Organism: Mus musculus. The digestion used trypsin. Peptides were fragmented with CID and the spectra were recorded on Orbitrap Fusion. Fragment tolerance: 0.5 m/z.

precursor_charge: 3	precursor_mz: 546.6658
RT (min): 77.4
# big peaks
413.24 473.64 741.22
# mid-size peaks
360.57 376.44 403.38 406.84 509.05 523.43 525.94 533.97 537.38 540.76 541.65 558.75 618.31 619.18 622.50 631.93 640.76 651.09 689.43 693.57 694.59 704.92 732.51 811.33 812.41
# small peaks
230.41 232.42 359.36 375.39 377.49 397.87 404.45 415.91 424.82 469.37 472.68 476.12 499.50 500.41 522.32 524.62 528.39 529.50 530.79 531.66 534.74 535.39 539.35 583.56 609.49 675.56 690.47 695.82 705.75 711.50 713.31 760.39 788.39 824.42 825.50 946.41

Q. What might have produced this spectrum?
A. [+229.1629]-ENK[+229.1629]DAVFK[+229.1629]
Probability correct: 99%
Alternative assignments: none

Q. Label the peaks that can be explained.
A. 376.44 [y1]; 377.49 [y1 M+1]; 473.64 [b4++]; 509.05 [b5++]; 523.43 [y2]; 524.62 [y2 M+1]; 540.76 [p-H2O+++]; 558.75 [b6++]; 583.56 [y6++]; 622.50 [y3]; 631.93 [b7++]; 640.76 [y7++]; 693.57 [y4]; 694.59 [y4 M+1]

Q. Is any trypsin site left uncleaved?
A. The sequence shows 1: after K3.

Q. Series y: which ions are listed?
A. y1, y2, y3, y4, y6 and y7.

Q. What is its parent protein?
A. Aminopeptidase N (Anpep, P97449), residues 952 to 959.